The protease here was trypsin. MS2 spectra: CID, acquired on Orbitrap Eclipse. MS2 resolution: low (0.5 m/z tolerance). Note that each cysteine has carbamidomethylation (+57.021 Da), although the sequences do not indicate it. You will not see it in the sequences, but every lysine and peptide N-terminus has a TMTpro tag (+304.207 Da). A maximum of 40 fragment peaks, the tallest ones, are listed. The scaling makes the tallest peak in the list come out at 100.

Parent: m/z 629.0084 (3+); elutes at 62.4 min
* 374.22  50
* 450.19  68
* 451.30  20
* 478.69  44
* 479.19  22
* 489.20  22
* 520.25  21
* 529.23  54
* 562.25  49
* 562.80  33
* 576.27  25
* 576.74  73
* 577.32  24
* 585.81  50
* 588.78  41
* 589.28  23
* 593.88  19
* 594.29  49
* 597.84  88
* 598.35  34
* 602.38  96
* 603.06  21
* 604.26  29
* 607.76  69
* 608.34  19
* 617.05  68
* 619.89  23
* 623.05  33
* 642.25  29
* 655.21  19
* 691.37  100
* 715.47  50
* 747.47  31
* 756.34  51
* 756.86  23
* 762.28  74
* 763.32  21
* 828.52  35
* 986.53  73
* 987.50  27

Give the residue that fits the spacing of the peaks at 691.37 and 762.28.
The step is 70.91; alanine (A) has residue mass 71.04 and matches it.

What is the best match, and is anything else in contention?
VGDDAHGTLLLDAQR (99%)

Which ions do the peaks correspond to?
374.22	y3
489.20	y4
602.38	y5
715.47	y6
828.52	y7
986.53	y9
562.25	y10²⁺
597.84	y11²⁺
655.21	y12²⁺
576.27	b3
691.37	b4
762.28	b5
450.19	b6²⁺
478.69	b7²⁺
529.23	b8²⁺
585.81	b9²⁺
642.25	b10²⁺
756.34	b12²⁺
520.25	b8-H2O²⁺
623.05	precursor-H2O³⁺
763.32	b5 isotope
987.50	y9 isotope

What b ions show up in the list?
b3, b4, b5, b6, b7, b8, b9, b10 and b12.

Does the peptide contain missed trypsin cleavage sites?
Missed cleavages: none.